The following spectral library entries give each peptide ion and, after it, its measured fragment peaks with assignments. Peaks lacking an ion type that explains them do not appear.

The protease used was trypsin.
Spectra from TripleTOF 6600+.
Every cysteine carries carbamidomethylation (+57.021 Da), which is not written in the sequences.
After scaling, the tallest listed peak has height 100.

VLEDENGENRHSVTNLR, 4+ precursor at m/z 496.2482
175.1180;3% <y1>
185.1647;65% <a2>
213.1591;24% <b2>
215.1389;9% <int. LE-CO>
217.0822;3% <int. ED-CO>
227.0677;4% <int. ED-H2O>
243.1360;9% <int. LE>
245.0765;6% <int. ED>
342.2034;2% <b3>
366.2014;1% <y9+++>
374.1181;4% <int. EDE>
402.2475;1% <y3>
457.2167;2% <int. GENR>
466.2371;3% <y12+++>
503.2961;12% <y4>
602.3660;10% <y5>
613.3224;3% <y10++>
633.3200;2% <y11-NH3++>
689.3964;14% <y6>
812.3799;5% <y14-NH3++>
826.4584;4% <y7>
876.9012;3% <y15-NH3++>
885.4168;11% <y15++>
1096.5956;5% <y9>
1282.6575;13% <y11>
1396.7045;14% <y12>
1507.7552;3% <y13-H2O>
1525.7523;19% <y13>
1623.7454;2% <y14-NH3>
1640.7771;15% <y14>
1751.8040;69% <y15-H2O>
1769.8169;100% <y15>
1865.8708;4% <y16-NH3>
1882.9087;64% <y16>
P(correct): 99%

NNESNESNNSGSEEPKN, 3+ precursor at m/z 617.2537
212.0653;31% <b2-NH3>
229.0936;38% <b2>
261.1507;15% <y2>
358.2088;100% <y3>
559.2069;23% <b5>
671.2146;15% <b6-NH3>
688.2535;31% <b6>
703.3309;23% <y6>
760.3438;92% <y7>
847.3792;46% <y8>
871.3253;15% <b8-H2O>
889.3394;23% <b8>
961.4047;15% <y9>
1147.4369;6% <b11>
P(correct): 99%